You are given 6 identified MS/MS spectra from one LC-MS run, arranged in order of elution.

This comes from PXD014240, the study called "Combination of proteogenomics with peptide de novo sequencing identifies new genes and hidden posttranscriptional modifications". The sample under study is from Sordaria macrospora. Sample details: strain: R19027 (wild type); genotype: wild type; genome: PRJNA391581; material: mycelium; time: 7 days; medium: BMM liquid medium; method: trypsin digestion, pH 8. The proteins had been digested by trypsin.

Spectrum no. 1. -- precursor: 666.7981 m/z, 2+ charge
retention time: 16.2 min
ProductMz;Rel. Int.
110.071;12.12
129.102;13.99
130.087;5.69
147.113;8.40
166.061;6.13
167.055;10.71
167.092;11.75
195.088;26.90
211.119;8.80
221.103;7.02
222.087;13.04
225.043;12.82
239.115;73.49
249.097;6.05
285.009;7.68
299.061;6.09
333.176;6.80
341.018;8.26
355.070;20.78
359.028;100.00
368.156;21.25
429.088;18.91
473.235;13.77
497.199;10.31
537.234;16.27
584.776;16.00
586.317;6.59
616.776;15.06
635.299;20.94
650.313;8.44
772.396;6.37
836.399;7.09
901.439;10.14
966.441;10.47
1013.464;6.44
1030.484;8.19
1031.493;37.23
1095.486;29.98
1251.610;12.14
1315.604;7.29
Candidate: THEEWIGM(ox)GEK
Conf.: 0.99
Assigned peaks: [(239.12, "b2"), (368.16, "b3"), (537.23, "y5"), (129.10, "y1-H2O"), (473.24, "y5-CH4SO"), (110.07, "imm(H)"), (497.20, "b4"), (901.44, "y8-CH4SO"), (211.12, "a2"), (650.31, "y6"), (147.11, "y1"), (1030.48, "y9-CH4SO"), (836.40, "y7"), (221.10, "b2-H2O"), (333.18, "y3"), (586.32, "y6-CH4SO"), (772.40, "y7-CH4SO"), (130.09, "y1-NH3")]

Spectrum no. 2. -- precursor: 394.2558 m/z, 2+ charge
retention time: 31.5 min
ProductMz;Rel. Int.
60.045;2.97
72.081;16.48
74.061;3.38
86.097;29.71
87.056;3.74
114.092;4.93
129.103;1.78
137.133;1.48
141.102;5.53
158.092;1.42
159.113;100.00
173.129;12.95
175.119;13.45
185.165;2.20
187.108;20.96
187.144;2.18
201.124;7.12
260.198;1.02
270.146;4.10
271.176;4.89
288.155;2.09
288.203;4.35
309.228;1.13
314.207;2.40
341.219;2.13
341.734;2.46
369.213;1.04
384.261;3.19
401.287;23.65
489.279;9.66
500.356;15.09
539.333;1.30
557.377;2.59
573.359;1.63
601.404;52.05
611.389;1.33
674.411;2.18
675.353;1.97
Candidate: SVTVILR
Conf.: 0.99
Assigned peaks: [(159.11, "a2"), (601.40, "y5"), (86.10, "imm(L/I)"), (401.29, "y3"), (187.11, "b2"), (72.08, "imm(V)"), (500.36, "y4"), (175.12, "y1"), (173.13, "int VT-CO"), (201.12, "int VT"), (271.18, "y2-NH3"), (288.20, "y2"), (270.15, "b3-H2O"), (74.06, "imm(T)"), (384.26, "y3-NH3"), (60.05, "a1"), (341.73, "y6-H2O++"), (314.21, "int TVI"), (288.16, "b3"), (158.09, "y1-NH3"), (369.21, "b4-H2O")]

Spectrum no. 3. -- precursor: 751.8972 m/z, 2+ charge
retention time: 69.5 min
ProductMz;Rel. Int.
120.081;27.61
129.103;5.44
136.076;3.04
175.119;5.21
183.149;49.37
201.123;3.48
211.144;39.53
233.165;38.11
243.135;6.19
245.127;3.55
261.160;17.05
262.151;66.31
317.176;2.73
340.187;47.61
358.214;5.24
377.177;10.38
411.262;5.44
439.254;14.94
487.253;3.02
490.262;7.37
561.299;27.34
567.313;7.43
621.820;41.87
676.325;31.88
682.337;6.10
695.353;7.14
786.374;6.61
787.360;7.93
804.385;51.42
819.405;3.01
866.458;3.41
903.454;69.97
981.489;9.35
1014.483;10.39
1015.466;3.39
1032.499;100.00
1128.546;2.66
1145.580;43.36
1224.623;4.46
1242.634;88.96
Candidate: IFPLEVQDAIDSR
Conf.: 0.99
Assigned peaks: [(1032.50, "y9"), (1242.63, "y11"), (903.45, "y8"), (262.15, "y2"), (804.39, "y7"), (183.15, "int PL-CO"), (340.19, "int PLE"), (1145.58, "y10"), (621.82, "y11++"), (211.14, "int PL"), (233.17, "a2"), (676.33, "y6"), (120.08, "imm(F)"), (561.30, "y5"), (261.16, "b2"), (439.25, "int PLEV"), (1014.48, "y9-H2O"), (377.18, "y3"), (787.36, "y7-NH3"), (567.31, "int PLEVQ"), (490.26, "y4"), (695.35, "y12++"), (786.37, "y7-H2O"), (243.14, "int LE"), (682.34, "int PLEVQD"), (358.21, "b3"), (175.12, "y1"), (1224.62, "b11-NH3"), (245.13, "y2-NH3"), (1015.47, "y9-NH3"), (487.25, "int FPLE"), (1128.55, "y10-NH3")]

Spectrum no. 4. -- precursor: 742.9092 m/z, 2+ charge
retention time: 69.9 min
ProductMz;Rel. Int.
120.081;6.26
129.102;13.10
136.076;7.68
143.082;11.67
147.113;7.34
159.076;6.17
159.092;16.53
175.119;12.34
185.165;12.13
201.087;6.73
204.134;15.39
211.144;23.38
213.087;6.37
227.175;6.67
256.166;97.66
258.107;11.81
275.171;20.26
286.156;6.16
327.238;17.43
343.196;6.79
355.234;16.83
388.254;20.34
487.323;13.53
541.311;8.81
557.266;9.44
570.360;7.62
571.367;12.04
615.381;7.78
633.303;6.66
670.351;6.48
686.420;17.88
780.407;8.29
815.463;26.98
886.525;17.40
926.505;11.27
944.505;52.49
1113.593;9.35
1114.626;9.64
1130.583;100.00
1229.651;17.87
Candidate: AALVWEEAQVLAGK
Conf.: 0.99
Assigned peaks: [(1130.58, "y10"), (256.17, "b3"), (944.51, "y9"), (815.46, "y8"), (388.25, "y4"), (275.17, "y3"), (686.42, "y7"), (1229.65, "y11"), (327.24, "a4"), (355.23, "b4"), (159.09, "imm(W)"), (204.13, "y2"), (487.32, "y5"), (129.10, "y1-H2O"), (143.08, "b2"), (541.31, "b5"), (615.38, "y6"), (147.11, "y1"), (201.09, "int EA"), (670.35, "b6"), (286.16, "int VW")]

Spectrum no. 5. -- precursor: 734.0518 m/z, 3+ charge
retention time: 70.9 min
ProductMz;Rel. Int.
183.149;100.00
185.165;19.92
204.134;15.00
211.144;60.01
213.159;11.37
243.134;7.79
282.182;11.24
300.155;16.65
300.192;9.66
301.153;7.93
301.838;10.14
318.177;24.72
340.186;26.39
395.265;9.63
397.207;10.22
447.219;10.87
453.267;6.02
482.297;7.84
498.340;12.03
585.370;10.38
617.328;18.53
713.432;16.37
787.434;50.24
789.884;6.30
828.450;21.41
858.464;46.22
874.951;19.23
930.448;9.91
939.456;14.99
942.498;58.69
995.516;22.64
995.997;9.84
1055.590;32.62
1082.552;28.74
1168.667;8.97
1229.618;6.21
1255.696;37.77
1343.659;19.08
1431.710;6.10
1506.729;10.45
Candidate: IPIEGLAYNFSHAGLGIENGK
Conf.: 0.99
Assigned peaks: [(183.15, "a2"), (211.14, "b2"), (787.43, "y8"), (858.46, "y9"), (1082.55, "y11"), (340.19, "int PIE"), (318.18, "y3"), (995.52, "y10"), (1343.66, "y13"), (617.33, "y6"), (300.16, "y6-H2O++"), (204.13, "y2"), (447.22, "y4"), (1506.73, "y14"), (397.21, "int PIEG"), (930.45, "y18-NH3++"), (301.15, "y3-NH3"), (243.13, "int IE"), (1229.62, "y12"), (453.27, "b4")]
Probable second peptide in the scan: LVSLLNDQSPLLR, charge 2, m/z 734.43; its peaks: b2 213.16, b3 300.19, y4 498.34, y5 585.37, y6 713.43, y7 828.45, y8 942.50, y10 1168.67, y11 1255.70

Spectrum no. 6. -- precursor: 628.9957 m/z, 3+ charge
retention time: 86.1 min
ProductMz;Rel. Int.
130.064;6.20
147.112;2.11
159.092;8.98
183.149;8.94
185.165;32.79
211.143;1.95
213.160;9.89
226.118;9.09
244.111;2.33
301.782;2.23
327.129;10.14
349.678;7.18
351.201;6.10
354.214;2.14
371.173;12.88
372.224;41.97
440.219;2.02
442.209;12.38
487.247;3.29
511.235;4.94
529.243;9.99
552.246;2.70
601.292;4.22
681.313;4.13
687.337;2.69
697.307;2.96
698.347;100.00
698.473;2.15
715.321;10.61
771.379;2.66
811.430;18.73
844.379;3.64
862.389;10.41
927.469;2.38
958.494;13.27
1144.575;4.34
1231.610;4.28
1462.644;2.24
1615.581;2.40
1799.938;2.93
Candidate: VIPLC(cam)ASWFLPNDPQK
Conf.: 0.99
Assigned peaks: [(698.35, "y6"), (372.22, "y3"), (185.17, "a2"), (811.43, "y7"), (958.49, "y8"), (371.17, "int PLC(cam)"), (442.21, "int PLC(cam)A"), (715.32, "int PLC(cam)ASW"), (327.13, "int PND"), (529.24, "int PLC(cam)AS"), (213.16, "b2"), (226.12, "int PQ"), (159.09, "imm(W)"), (183.15, "int IP-CO"), (349.68, "y6++"), (1144.58, "y9"), (1231.61, "y10"), (601.29, "y5"), (681.31, "y6-NH3"), (487.25, "y4"), (927.47, "b8"), (354.21, "y3-H2O"), (147.11, "y1"), (211.14, "int IP")]